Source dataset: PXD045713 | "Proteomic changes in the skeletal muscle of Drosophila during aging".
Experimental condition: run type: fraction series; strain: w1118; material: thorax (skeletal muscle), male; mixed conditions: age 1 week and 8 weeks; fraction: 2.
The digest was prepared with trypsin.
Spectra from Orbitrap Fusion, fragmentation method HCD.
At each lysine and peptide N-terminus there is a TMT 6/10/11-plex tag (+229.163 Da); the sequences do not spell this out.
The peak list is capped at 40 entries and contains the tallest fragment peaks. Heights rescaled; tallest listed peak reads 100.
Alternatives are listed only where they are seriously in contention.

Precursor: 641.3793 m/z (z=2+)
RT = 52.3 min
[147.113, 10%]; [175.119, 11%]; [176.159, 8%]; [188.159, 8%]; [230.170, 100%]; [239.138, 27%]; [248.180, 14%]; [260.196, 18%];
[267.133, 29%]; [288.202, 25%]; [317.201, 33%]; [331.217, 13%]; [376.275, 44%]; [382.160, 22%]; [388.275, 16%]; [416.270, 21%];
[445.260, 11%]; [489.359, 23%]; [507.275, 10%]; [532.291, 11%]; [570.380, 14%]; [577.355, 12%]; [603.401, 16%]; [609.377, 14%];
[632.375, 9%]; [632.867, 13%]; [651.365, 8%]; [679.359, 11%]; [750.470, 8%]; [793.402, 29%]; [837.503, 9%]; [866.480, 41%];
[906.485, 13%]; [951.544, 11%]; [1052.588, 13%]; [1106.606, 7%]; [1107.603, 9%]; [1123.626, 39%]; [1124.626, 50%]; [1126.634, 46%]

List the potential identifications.
TNSFNLK, confident, 99%

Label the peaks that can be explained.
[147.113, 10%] [unknown]; [175.119, 11%] [unknown]; [176.159, 8%] [unknown]; [188.159, 8%] [unknown]; [230.170, 100%] [cleaved tag]; [239.138, 27%] [unknown]; [248.180, 14%] [unknown]; [260.196, 18%] [unknown];
[267.133, 29%] [unknown]; [288.202, 25%] [unknown]; [317.201, 33%] [unknown]; [331.217, 13%] [b_1]; [376.275, 44%] [y_1]; [382.160, 22%] [unknown]; [388.275, 16%] [unknown]; [416.270, 21%] [unknown];
[445.260, 11%] [b_2]; [489.359, 23%] [y_2]; [507.275, 10%] [unknown]; [532.291, 11%] [b_3]; [570.380, 14%] [unknown]; [577.355, 12%] [unknown]; [603.401, 16%] [y_3]; [609.377, 14%] [unknown];
[632.375, 9%] [precursor-H2O^2+]; [632.867, 13%] [precursor-NH3^2+]; [651.365, 8%] [a_4]; [679.359, 11%] [b_4]; [750.470, 8%] [y_4]; [793.402, 29%] [b_5]; [837.503, 9%] [y_5]; [866.480, 41%] [unknown];
[906.485, 13%] [b_6]; [951.544, 11%] [y_6]; [1052.588, 13%] [unknown]; [1106.606, 7%] [unknown]; [1107.603, 9%] [unknown]; [1123.626, 39%] [unknown]; [1124.626, 50%] [unknown]; [1126.634, 46%] [unknown]

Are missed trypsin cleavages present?
The peptide contains none.

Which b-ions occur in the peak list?
b1, b2, b3, b4, b5 and b6.

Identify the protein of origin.
Chloride channel protein 2 (ClC-a, Q9VGH7), residues 803 to 809; number of other genes with the same peptide: 1.